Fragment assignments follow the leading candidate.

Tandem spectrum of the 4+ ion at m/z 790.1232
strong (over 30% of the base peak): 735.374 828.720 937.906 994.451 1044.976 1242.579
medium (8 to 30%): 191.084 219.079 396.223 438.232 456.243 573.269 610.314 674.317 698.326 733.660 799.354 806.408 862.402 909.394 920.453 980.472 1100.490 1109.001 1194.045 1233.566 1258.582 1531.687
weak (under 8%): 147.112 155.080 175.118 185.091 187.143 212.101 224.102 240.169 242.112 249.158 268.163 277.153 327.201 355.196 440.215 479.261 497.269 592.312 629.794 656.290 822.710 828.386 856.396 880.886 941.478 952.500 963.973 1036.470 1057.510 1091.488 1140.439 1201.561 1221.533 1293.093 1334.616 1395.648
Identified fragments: 155.080 -> b2-CH4SO, 175.118 -> y1, 185.091 -> int(PS), 191.084 -> a2, 219.079 -> b2, 224.102 -> int(PSG-H2O), 242.112 -> int(PSG), 268.163 -> int(PGI), 355.196 -> int(PSGL), 396.223 -> int(PGIQ), 456.243 -> int(PSGLT), 497.269 -> int(PGIQT), 573.269 -> b6, 610.314 -> b7-CH4SO, 629.794 -> y13 2+, 674.317 -> b7, 698.326 -> y14 2+, 735.374 -> y7, 799.354 -> y16 2+, 806.408 -> y8, 828.386 -> b9, 828.720 -> y25 3+, 862.402 -> y26 3+, 880.886 -> y17 2+, 909.394 -> y18 2+, 920.453 -> y9, 937.906 -> y19 2+, 941.478 -> b10, 980.472 -> y30 3+, 994.451 -> y20 2+, 1036.470 -> y21-NH3 2+, 1044.976 -> y21 2+, 1057.510 -> y10, 1100.490 -> y22-NH3 2+, 1109.001 -> y22 2+, 1194.045 -> y24 2+, 1201.561 -> y12, 1233.566 -> y25-H2O 2+, 1242.579 -> y25 2+, 1258.582 -> y13, 1293.093 -> y26 2+, 1395.648 -> y14
Leading candidate: M[Oxidation]APSGLTPGIQTLGGYSDHGGSHNAPSTFGAR - high
Mods: oxidation on M1
Calculated monoisotopic mass: 3156.4683 Da
Matched intensity: 85%
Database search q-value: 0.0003
Measured neutral mass: 3156.464 Da

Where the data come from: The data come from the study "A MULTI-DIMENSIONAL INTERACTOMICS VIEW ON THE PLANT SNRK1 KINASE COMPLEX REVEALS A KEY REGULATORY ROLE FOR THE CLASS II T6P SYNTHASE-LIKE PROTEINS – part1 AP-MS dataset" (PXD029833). Organism of origin: Arabidopsis thaliana. Digestion: trypsin.